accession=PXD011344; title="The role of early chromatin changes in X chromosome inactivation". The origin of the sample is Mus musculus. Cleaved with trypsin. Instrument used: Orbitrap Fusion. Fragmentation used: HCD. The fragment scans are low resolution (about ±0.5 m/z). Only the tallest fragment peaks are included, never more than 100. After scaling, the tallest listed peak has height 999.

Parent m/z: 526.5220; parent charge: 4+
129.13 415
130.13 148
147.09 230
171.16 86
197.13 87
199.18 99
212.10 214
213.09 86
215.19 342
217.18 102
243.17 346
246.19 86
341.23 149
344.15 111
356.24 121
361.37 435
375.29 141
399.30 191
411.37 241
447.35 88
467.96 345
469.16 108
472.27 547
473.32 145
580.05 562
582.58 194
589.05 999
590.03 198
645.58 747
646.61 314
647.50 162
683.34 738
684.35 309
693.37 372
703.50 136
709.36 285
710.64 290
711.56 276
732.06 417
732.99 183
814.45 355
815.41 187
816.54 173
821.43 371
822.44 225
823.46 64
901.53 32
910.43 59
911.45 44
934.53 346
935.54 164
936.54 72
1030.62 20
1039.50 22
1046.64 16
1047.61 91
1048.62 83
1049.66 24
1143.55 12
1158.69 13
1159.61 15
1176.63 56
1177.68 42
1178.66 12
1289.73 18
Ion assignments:
y1: 147.09
y2: 246.19
y4: 447.35
y6: 693.37
y7: 821.43
y7++: 411.37
y8: 934.53
y8++: 467.96
y9: 1047.61
y10: 1176.63
y10++: 589.05
y11: 1289.73
y11++: 645.58
b3: 341.23
b3++: 171.16
b4: 472.27
b6: 683.34
b7: 814.45
y1-H2O: 129.13
y9-NH3: 1030.62
b8-NH3: 910.43
b9-NH3: 1039.50
b4 isotope: 473.32
b6 isotope: 684.35
b7 isotope: 815.41
y7 isotope: 822.44
b8-NH3 isotope: 911.45
y8 isotope: 935.54
y10 isotope: 1177.68
Top candidate: KPDMPNMLEILKDMNSVK [0.99]
Calculated mass: 2102.0574 Da
Precursor error: +0.7 ppm
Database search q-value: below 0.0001
Source protein: Mitochondrial fission regulator 1 (Mtfr1, Q99MB2)
Protein positions: 230-247
Order not shown by the fragments: K1-D3, P5-N6, D13-M14, N15-S16